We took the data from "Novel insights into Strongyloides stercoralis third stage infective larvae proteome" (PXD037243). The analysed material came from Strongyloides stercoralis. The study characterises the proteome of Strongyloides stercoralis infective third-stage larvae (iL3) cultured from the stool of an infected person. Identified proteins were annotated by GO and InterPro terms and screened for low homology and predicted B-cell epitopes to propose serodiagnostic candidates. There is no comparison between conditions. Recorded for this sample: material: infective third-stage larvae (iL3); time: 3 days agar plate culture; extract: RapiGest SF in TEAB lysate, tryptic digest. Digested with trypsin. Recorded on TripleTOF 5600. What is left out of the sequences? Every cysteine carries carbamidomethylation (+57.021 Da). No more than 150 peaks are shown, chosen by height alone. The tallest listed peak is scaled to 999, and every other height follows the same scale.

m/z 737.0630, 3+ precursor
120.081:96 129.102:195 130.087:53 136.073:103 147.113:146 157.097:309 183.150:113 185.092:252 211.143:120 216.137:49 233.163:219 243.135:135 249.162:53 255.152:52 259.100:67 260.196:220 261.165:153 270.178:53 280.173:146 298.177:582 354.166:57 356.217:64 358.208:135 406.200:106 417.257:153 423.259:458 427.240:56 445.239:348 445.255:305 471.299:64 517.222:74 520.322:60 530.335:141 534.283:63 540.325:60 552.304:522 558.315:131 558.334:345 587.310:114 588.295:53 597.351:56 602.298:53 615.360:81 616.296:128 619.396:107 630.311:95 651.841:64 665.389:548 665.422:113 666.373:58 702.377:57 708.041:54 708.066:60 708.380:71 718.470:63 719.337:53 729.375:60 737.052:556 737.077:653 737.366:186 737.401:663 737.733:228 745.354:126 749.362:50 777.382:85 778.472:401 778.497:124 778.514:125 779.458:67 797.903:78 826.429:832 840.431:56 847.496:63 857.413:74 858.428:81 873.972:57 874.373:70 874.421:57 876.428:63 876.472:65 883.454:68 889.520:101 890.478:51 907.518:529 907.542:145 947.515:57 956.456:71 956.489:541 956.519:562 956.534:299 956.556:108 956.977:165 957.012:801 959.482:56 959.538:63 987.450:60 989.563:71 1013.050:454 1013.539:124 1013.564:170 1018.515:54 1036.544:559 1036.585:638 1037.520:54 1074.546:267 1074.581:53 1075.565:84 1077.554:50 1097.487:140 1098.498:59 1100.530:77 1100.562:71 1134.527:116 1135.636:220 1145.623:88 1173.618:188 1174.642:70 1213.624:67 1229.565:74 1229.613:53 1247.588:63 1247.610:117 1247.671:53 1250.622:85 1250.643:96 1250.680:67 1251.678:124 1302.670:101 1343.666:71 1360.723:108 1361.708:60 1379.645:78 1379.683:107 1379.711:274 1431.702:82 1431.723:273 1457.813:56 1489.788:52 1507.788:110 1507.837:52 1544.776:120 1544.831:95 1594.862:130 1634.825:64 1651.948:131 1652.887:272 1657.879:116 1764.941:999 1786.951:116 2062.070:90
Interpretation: SPIFLGSKEDVEELLEYLK
ID confidence: firm, 99%
Molecular formula: C102H161N21O33; Mass error: +4.8 ppm; Protein: Fructose-1,6-bisphosphatase isozyme 2 (A0A0K0ESQ9); Residues: 319-337; Taxon: Strongyloides stercoralis; Measured neutral mass: 2208.167 Da; Order taken from the database: S1-P2
Identified fragments:
m/z 147.113: y_1
m/z 260.196: y_2
m/z 423.259: y_3
m/z 552.304: y_4
m/z 665.389: y_5
m/z 778.472: y_6
m/z 907.518: y_7
m/z 1036.544: y_8
m/z 1135.636: y_9
m/z 1250.643: y_10
m/z 1379.683: y_11
m/z 1507.788: y_12
m/z 797.903: y_13^2+
m/z 826.429: y_14^2+
m/z 1764.941: y_15
m/z 956.489: y_16^2+
m/z 1013.050: y_17^2+
m/z 185.092: b_2
m/z 298.177: b_3
m/z 445.239: b_4
m/z 558.334: b_5
m/z 615.360: b_6
m/z 702.377: b_7
m/z 959.538: b_9
m/z 1074.546: b_10
m/z 1173.618: b_11
m/z 587.310: b_11^2+
m/z 1302.670: b_12
m/z 651.841: b_12^2+
m/z 1431.702: b_13
m/z 1544.776: b_14
m/z 1657.879: b_15
m/z 129.102: y_1-H2O
m/z 130.087: y_1-NH3
m/z 534.283: y_4-H2O
m/z 889.520: y_7-H2O
m/z 890.478: y_7-NH3
m/z 445.255: y_7-H2O^2+
m/z 1361.708: y_11-H2O
m/z 1489.788: y_12-H2O
m/z 1634.825: y_14-NH3
m/z 873.972: y_15-H2O^2+
m/z 947.515: y_16-H2O^2+
m/z 427.240: b_4-H2O
m/z 540.325: b_5-H2O
m/z 597.351: b_6-H2O
m/z 157.097: a_2
m/z 270.178: a_3
m/z 530.335: a_5
m/z 1145.623: a_11
m/z 183.150: internal PI-CO
m/z 211.143: internal PI
m/z 243.135: internal EL
m/z 356.217: internal ELL
m/z 406.200: internal LEY
m/z 471.299: internal PIFL
m/z 120.081: immonium F
m/z 136.073: immonium Y